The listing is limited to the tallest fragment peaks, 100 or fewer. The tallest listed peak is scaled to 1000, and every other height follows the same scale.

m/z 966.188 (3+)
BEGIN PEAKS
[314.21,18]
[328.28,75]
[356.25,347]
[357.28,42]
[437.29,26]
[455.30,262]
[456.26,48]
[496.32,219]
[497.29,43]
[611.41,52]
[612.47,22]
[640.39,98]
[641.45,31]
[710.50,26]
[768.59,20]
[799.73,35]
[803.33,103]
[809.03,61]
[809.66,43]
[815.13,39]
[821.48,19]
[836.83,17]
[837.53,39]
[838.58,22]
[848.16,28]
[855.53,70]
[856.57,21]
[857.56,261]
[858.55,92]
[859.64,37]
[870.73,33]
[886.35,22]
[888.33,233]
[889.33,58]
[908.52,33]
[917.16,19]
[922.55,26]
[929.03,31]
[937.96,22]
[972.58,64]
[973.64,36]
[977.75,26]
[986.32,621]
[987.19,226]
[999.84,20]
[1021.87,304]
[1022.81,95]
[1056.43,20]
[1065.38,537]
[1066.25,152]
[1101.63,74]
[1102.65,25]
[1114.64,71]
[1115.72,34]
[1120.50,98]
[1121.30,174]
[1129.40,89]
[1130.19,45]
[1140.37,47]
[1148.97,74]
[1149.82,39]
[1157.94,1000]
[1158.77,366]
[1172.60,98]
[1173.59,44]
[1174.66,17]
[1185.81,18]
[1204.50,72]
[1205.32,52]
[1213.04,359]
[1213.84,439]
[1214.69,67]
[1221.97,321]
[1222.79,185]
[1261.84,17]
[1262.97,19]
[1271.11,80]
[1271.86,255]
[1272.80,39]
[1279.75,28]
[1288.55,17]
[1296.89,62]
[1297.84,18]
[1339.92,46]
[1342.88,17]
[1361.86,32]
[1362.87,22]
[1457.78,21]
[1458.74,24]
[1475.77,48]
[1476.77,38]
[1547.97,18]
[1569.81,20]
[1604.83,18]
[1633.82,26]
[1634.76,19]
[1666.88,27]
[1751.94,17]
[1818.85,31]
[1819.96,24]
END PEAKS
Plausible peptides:
1. [+42.0106]-AELVQGQSAPVGLK[+304.2054]AEDFVDALHR [high]
Modifications: acetylation on the N-terminus and an iTRAQ 8-plex tag on K14
Molecular formula: C121[13C]7H206N35[15N]O40
Theoretical neutral mass: 2895.5397 Da
Matched intensity: 58%
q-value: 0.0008
Protein: Far upstream element binding protein 3 (Fubp3, G3V829)
Order not fixed by the main ion series: A1-L3, P10-V11, G12-L13, A21-H23
Annotation: 496.32 (y4); 611.41 (y5); 710.50 (y6); 857.56 (y7); 972.58 (y8); 1101.63 (y9); 1172.60 (y10); 803.33 (y11^2); 888.33 (y13^2); 986.32 (y15^2); 1021.87 (y16^2); 1065.38 (y17^2); 1129.40 (y18^2); 1157.94 (y19^2); 1221.97 (y20^2); 1271.11 (y21^2); 356.25 (b3); 455.30 (b4); 640.39 (b6); 855.53 (b8); 1361.86 (b23^2); 437.29 (b4-H2O); 837.53 (b8-H2O); 908.52 (b9-H2O); 328.28 (a3); 1120.50 (y18-H2O^2 or y18-NH3^2); 357.28 (b3 13C); 456.26 (b4 13C); 497.29 (y4 13C); 612.47 (y5 13C); 641.45 (b6 13C); 838.58 (b8-H2O 13C); 856.57 (b8 13C); 858.55 (y7 13C); 973.64 (y8 13C); 1102.65 (y9 13C); 1173.59 (y10 13C)

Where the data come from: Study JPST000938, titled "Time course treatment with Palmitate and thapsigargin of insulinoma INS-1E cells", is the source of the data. Species sampled: Rattus rattus. The peptides result from digestion with trypsin. Precursors were fragmented using CID; instrument: LTQ Orbitrap Velos. Fragment masses are of low resolution, good to about 0.5 m/z.